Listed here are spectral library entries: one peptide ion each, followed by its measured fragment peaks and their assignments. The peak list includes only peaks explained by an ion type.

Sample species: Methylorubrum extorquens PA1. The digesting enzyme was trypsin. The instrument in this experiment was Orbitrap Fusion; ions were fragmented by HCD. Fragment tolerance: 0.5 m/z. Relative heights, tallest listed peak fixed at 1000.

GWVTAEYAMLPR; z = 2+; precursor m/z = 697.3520
175.1  138 = y1; 216.0  187 = a2;
243.9  1000 = b2; 272.2  239 = y2;
385.0  460 = y3; 516.2  183 = y4;
587.2  178 = y5; 668.8  215 = y11++;
750.4  384 = y6; 879.5  126 = y7;
1051.6  186 = y9
Confidence in the match: near certain, 99%